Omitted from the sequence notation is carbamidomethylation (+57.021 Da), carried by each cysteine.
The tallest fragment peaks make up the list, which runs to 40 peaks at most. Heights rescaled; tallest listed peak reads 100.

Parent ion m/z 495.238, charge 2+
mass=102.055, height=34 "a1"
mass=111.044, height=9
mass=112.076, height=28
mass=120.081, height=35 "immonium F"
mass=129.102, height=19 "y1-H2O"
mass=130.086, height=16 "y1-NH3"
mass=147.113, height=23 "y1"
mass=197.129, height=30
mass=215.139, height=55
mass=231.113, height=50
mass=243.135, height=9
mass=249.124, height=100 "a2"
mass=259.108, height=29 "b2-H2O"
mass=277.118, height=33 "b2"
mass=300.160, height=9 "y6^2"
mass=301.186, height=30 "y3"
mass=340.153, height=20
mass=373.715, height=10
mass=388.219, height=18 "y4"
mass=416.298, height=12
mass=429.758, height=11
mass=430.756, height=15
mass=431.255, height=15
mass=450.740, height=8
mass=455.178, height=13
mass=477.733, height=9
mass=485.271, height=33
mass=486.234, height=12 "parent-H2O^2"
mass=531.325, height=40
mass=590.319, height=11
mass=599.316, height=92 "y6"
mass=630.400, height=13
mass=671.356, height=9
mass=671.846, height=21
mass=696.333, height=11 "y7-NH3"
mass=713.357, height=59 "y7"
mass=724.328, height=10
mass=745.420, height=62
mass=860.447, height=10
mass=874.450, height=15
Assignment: [Acetyl]-SFNPNSPGK - 99%
PTMs: acetylation on the N-terminus
Elemental formula: C43H64N12O15
Monoisotopic mass: 988.4614 Da
Bond coverage: 5 of 8
Species: Homo sapiens
Neutral mass: 988.461 Da
Residues whose order the peaks leave open: S1-F2, P4-N5, P7-G8

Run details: The sample was prepared from Homo sapiens. Proteins were subjected to digestion with trypsin. Frag. method: HCD.